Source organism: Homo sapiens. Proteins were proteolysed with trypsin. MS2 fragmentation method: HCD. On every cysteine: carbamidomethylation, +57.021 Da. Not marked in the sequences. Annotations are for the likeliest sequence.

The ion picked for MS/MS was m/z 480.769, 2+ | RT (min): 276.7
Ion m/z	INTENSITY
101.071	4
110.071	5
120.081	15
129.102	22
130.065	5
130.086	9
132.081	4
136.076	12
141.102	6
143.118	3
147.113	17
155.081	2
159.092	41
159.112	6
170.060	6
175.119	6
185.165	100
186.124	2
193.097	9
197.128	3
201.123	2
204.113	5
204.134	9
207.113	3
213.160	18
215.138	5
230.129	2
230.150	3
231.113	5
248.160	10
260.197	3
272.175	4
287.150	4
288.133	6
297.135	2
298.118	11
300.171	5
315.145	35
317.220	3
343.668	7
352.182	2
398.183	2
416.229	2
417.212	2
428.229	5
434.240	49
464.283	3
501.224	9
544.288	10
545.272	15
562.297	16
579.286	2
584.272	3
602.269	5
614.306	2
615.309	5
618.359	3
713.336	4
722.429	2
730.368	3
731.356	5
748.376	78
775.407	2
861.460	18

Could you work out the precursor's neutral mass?
With 1.00728 as the proton mass, (m/z − 1.00728) × 2 = 959.523 Da.

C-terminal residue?
Lysine, symbol K.

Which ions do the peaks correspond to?
* 147.113 = y1
* 248.160 = y2
* 434.240 = y3
* 562.297 = y4
* 748.376 = y5
* 861.460 = y6
* 213.160 = b2
* 129.102 = y1-H2O
* 130.086 = y1-NH3
* 230.150 = y2-H2O
* 416.229 = y3-H2O
* 417.212 = y3-NH3
* 544.288 = y4-H2O
* 545.272 = y4-NH3
* 730.368 = y5-H2O
* 731.356 = y5-NH3
* 185.165 = a2
* 272.175 = internal LW-CO
* 287.150 = internal WQ-CO
* 288.133 = internal WT
* 300.171 = internal LW
* 315.145 = internal WQ
* 428.229 = internal LWQ
* 501.224 = internal WQW
* 602.269 = internal WQWT
* 614.306 = internal LWQW
* 101.071 = Imm-Q
* 159.092 = Imm-W

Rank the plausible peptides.
VLWQWTK
Probability correct: 99%

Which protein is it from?
Dynein axonemal heavy chain 8 (DNAH8, Q96JB1), residues 2638 to 2644.

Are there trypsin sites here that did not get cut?
Zero.

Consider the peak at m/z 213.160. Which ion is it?
Peak at m/z 213.160, assigned b2: the first 2 residues (VL), charge 1+.